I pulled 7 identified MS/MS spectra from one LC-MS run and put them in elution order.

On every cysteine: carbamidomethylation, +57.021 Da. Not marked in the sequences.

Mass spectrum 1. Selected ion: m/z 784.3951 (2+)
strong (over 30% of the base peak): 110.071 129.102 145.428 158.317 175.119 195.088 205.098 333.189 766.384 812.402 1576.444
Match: FGGVTGHVGHLGDGTR selected as M+1
ID confidence: high, 85%
Other candidates: none close
Calculated mass: 1565.7699 Da; Organism: Chlamydomonas reinhardtii
Fragment matches: immonium H (110.07); y1 (175.12); GH internal (195.09); b2 (205.10); y3 (333.19); b9 (812.40)

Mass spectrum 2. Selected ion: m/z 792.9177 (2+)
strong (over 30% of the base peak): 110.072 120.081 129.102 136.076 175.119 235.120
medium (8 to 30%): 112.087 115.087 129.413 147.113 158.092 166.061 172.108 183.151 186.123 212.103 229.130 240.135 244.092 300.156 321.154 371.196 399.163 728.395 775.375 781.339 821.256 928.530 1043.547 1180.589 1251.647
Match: PHVAHDTITHSTLR
ID confidence: high, 90%
Other candidates: none close
Calculated mass: 1583.8168 Da; Organism: Chlamydomonas reinhardtii
Fragment matches: immonium H (110.07); immonium R-NH3 (112.09); y1-NH3 (158.09); y1 (175.12); b2 (235.12); y8 (928.53); y9 (1043.55); y11 (1251.65)

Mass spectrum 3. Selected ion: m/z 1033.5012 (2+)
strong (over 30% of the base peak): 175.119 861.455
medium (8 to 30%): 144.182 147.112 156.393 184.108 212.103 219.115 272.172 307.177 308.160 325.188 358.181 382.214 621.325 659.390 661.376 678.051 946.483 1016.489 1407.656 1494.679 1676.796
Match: NPIM(+15.99)VSAGGFESGPGFAAPSR selected as M+1
ID confidence: high, 90%
Other candidates: none close
Calculated mass: 2063.9735 Da; Organism: Chlamydomonas reinhardtii
Fragment matches: y1 (175.12); a2 (184.11); b2 (212.10); b3-H2O (307.18); b3-NH3 (308.16); b3 (325.19); PIM(+15.99) internal (358.18); y10 (946.48); y15 (1407.66); y16 (1494.68); y18-CH4SO (1676.80)

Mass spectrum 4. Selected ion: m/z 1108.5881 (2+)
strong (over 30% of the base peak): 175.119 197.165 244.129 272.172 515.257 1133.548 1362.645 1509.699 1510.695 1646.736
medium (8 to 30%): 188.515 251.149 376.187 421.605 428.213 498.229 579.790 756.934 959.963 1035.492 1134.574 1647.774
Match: KLTILHFNDVYNIEPQDR selected as M+1
ID confidence: high, 90%
Other candidates: none close
Calculated mass: 2214.1433 Da; Organism: Chlamydomonas reinhardtii
Fragment matches: y1 (175.12); LH internal (251.15); y4-NH3 (498.23); y4 (515.26); y9 (1133.55); y11 (1362.65); y12 (1509.70); y12 iso1 (1510.70); y13 (1646.74)

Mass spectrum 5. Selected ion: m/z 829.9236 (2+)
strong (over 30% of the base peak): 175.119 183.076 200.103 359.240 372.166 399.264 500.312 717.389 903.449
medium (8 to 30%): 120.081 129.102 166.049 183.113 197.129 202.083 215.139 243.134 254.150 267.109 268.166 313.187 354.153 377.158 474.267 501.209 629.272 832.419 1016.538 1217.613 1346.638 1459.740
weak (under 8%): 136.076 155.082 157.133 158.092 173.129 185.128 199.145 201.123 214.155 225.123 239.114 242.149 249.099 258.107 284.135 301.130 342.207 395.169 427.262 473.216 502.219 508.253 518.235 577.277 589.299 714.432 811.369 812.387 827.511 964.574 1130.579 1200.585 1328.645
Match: AQLESNIADKDDALR
ID confidence: very high, 99%
Other candidates: none close
Calculated mass: 1657.8271 Da; Organism: Chlamydomonas reinhardtii
Fragment matches: IA-CO internal (157.13); y1-NH3 (158.09); y1 (175.12); b2-NH3 (183.08); IA internal (185.13); b2 (200.10); SN internal (202.08); QL-CO internal (214.16); LE-CO internal (215.14); LE-H2O internal (225.12); QL internal (242.15); LE internal (243.13); b3 (313.19); y3 (359.24); y4 (474.27); y5 (589.30); y6 (717.39); y7 (832.42); y8 (903.45); y9 (1016.54); y10 (1130.58); y11-NH3 (1200.59); y11 (1217.61); y12-H2O (1328.65); y13 (1459.74)

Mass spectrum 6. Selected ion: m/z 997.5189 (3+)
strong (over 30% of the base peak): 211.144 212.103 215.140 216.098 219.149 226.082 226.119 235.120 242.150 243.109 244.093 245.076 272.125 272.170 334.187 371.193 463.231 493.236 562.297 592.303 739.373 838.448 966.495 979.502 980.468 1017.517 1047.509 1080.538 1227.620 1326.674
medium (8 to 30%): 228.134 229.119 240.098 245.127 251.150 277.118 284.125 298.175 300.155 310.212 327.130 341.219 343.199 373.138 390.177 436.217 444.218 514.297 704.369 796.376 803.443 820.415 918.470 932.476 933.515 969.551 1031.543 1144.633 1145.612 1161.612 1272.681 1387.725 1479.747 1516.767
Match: AEAVVPHVEVLQDEFVFNQVFVGSSSR selected as M+1
ID confidence: very high, 99%
Other candidates: none close
Calculated mass: 2988.4981 Da; Organism: Chlamydomonas reinhardtii
Fragment matches: y2-NH3 (245.13); b3 (272.13); EAV internal (300.16); VPH internal (334.19); VLQ internal (341.22); a4 (343.20); b4 (371.19); QDE internal (373.14); FNQ internal (390.18); y4 (436.22); PHVE internal (463.23); y5 (493.24); PHVEV internal (562.30); y6 (592.30); b7 (704.37); y7 (739.37); b8 (803.44); y8-H2O (820.42); y8 (838.45); b9 (932.48); y9 (966.50); b10 (1031.54); y10 (1080.54); b11 (1144.63); y11 (1227.62); b12 (1272.68); y12 (1326.67); b13 (1387.73); b14 (1516.77)

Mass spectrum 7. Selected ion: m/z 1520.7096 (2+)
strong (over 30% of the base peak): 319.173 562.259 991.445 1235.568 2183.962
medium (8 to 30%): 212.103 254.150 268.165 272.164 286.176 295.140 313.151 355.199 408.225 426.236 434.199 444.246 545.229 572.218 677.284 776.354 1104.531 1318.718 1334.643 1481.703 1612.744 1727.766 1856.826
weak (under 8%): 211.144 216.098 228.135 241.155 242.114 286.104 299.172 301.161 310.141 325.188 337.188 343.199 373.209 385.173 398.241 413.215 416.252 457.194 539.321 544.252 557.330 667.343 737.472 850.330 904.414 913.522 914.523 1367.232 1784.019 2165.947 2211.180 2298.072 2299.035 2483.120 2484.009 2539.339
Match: TALSALGQNPTEEDMFVMISQVDQDGSR selected as M+1
ID confidence: high, 85%
Other candidates: TALSALGQN(+0.98)PTEEDMFVMISQVDQDGSR (very low, 10%)
The extra dalton could be deamidation or an isotope peak.
Calculated mass: 3038.3961 Da; Organism: Chlamydomonas reinhardtii
Fragment matches (best match): NP internal (212.10); SQ internal (216.10); QV internal (228.14); b3-H2O (268.17); b3 (286.18); NPT-H2O internal (295.14); LGQ internal (299.17); y3-H2O (301.16); NPT internal (313.15); y3 (319.17); ALSA internal (343.20); b4-H2O (355.20); b4 (373.21); LGQN internal (413.22); a5 (416.25); b5-H2O (426.24); y4 (434.20); b5 (444.25); PTEE internal (457.19); b6-H2O (539.32); y5-H2O (544.25); y5-NH3 (545.23); b6 (557.33); y5 (562.26); PTEED internal (572.22); y6 (677.28); y7 (776.35); y8 (904.41); y9 (991.45); y10 (1104.53); y11 (1235.57); y12 (1334.64); y13 (1481.70); y14 (1612.74); y15 (1727.77); y16 (1856.83); y19-H2O (2165.95); y19 (2183.96)

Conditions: Sampled organism(s): Chlamydomonas reinhardtii. Isolated cilia lysed in Tris/SDS buffer with sonication, 60 µg protein digested with trypsin and desalted; nano-LC on a 50 cm C18 column, Q Exactive HF, in-source collision-induced dissociation MS/MS for N-glycopeptide identification. Conditions of this sample: strain: M32; genotype: wild type; material: isolated cilia. Protease used: trypsin. Precursors were fragmented using HCD; instrument: Q Exactive HF.